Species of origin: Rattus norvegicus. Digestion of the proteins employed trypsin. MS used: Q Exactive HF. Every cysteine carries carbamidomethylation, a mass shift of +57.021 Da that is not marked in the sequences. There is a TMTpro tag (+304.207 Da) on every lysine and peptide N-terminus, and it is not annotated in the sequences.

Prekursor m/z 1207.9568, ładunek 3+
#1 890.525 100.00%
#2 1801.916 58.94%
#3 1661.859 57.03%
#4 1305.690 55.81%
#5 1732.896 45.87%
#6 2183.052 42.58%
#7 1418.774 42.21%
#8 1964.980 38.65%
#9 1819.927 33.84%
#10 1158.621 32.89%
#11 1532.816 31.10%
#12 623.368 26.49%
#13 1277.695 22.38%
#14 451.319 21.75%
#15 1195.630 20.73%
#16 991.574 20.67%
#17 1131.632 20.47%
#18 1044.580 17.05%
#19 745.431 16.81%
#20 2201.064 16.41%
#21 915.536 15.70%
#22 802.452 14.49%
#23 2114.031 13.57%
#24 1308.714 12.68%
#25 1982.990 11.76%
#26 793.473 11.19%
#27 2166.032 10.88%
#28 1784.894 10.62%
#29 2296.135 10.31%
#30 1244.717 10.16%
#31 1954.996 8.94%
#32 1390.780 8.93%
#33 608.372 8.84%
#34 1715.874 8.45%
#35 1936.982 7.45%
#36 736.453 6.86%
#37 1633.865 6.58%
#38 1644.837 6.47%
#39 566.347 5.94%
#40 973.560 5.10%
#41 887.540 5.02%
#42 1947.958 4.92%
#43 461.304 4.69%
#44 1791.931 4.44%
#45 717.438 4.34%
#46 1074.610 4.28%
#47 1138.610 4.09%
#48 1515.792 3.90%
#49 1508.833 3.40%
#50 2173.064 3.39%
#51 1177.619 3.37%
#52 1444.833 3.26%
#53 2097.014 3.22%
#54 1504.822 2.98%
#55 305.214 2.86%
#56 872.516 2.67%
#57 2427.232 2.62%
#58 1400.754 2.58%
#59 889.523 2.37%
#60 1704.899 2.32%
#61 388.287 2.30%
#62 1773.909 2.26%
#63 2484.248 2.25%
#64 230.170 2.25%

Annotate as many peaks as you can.
305.214 [whole tag]; 451.319 [y1+]; 461.304 [b2+]; 566.347 [y2+]; 608.372 [b3+]; 623.368 [y3+]; 717.438 [a4+]; 736.453 [y4+]; 745.431 [b4+]; 793.473 [y5+]; 802.452 [b5+]; 872.516 [y6-H2O+]; 887.540 [a6+]; 890.525 [y6+]; 915.536 [b6+]; 973.560 [y7-H2O+]; 991.574 [y7+]; 1044.580 [b7+]; 1074.610 [y8-CH4SO+]; 1131.632 [y9-CH4SO+]; 1138.610 [y8+]; 1158.621 [b8+]; 1177.619 [y9-H2O+]; 1195.630 [y9+]; 1244.717 [y10-CH4SO+]; 1277.695 [a9+]; 1305.690 [b9+]; 1308.714 [y10+]; 1390.780 [a10+]; 1400.754 [b10-H2O+]; 1418.774 [b10+]; 1444.833 [y12-CH4SO+]; 1504.822 [a11+]; 1508.833 [y12+]; 1515.792 [b11-NH3+]; 1532.816 [b11+]; 1633.865 [a12+]; 1644.837 [b12-NH3+]; 1661.859 [b12+]; 1704.899 [a13+]; 1715.874 [b13-NH3+]; 1732.896 [b13+]; 1791.931 [a14+]; 1801.916 [b14-H2O+]; 1819.927 [b14+]; 1954.996 [a15+]; 1964.980 [b15-H2O+]; 1982.990 [b15+]; 2097.014 [b16-NH3+]; 2114.031 [b16+]; 2173.064 [a17+]; 2183.052 [b17-H2O+]; 2201.064 [b17+]; 2296.135 [b18-H2O+]; 2427.232 [b19+]; 2484.248 [b20+]

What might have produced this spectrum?
1) GVFHGIENFINEASYMSILGM[+15.9949]TPGLGDK [99%]

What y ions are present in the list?
y1, y2, y3, y4, y5, y6, y7, y8, y9, y10 and y12.

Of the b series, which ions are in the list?
b2, b3, b4, b5, b6, b7, b8, b9, b10, b11, b12, b13, b14, b15, b16, b17, b19 and b20.

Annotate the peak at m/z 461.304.
mz=461.304; ion=b2+; description=the first 2 residues (GV), charge 1+

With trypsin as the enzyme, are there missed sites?
No site was missed.